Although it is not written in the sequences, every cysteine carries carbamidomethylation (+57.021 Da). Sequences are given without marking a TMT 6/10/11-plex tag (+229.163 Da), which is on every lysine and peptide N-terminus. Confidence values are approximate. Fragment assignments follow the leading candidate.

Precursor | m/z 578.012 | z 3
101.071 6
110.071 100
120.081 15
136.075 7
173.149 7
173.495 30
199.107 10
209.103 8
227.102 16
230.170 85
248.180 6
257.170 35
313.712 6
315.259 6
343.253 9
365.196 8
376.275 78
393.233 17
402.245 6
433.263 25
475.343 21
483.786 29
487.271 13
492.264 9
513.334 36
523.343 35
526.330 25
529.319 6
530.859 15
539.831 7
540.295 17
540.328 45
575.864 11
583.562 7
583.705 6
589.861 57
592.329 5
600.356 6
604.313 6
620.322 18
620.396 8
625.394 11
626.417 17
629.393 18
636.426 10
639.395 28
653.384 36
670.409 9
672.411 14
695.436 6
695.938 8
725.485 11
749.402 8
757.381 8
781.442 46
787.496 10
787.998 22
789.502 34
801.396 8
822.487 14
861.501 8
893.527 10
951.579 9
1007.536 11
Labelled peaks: 376.275 y1+ +K; 513.334 y2+ +H; 257.170 y2++; 626.417 y3+ +L; 313.712 y3++; 725.485 y4+ +V; 951.579 y6+ +PE; 540.328 y7++ +Q; 393.233 b1+ +Y; 653.384 b3+ +FL; 781.442 b4+ +Q; 1007.536 b6+ +PE; 625.394 a3+; 199.107 internal-PE-CO; 227.102 internal-PE; 101.071 immonium Q; 110.071 immonium H; 120.081 immonium F; 136.075 immonium Y; 230.170 tag ion
Peptide call: YFLQPEVLHK
Certainty: high
Close rivals: n/a
Elemental formula: C78[13C]8H132N16[15N]2O19
Monoisotopic mass: 1731.0125 Da
Intensity explained: 49%
Cleavages seen: 7 of 9
Measured neutral mass: 1731.014 Da
Order taken from the database: F2-L3, P5-E6

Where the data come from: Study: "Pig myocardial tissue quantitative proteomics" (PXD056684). The sample was prepared from Sus scrofa domesticus. Conditions of this sample: strain: Large White; material: myocardial tissue. The proteins were cleaved with trypsin. Mass spectrometer: Orbitrap Fusion. Fragmentation method: HCD.